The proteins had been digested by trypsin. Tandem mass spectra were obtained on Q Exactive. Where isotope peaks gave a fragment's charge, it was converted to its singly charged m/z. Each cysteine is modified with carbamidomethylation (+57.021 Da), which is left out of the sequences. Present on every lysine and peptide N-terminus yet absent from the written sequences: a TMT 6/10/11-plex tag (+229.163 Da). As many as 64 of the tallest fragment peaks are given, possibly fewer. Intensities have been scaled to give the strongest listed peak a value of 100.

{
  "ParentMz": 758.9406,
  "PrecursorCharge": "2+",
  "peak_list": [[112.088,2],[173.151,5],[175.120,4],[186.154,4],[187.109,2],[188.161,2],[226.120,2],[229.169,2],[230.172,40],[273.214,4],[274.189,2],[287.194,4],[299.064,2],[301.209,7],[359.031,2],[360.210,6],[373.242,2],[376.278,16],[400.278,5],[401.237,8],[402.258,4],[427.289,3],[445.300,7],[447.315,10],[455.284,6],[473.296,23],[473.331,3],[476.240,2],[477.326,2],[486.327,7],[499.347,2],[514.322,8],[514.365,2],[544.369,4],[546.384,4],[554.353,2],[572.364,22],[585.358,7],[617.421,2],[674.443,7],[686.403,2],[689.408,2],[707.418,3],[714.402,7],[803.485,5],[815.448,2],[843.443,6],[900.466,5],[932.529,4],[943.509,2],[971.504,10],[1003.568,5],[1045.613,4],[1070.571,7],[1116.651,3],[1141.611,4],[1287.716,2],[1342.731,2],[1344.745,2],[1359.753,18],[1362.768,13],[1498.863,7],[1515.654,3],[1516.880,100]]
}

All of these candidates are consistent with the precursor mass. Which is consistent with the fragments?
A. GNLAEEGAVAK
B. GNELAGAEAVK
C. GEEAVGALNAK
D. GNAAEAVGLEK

Choice A, GNLAEEGAVAK.

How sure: confident
Annotated peaks:
ion	m/z
whole tag	230.172
b1+	287.194
a2+	373.242
y1+	376.278
b2+	401.237
y2+	447.315
a3+	486.327
b3+	514.322
y3+	546.384
b4+	585.358
y4+	617.421
y5+	674.443
a5+	686.403
b5+	714.402
y6+	803.485
a6+	815.448
b6+	843.443
b7+	900.466
y7+	932.529
a8+	943.509
b8+	971.504
y8+	1003.568
b9+	1070.571
y9+	1116.651
b10+	1141.611
p+	1516.880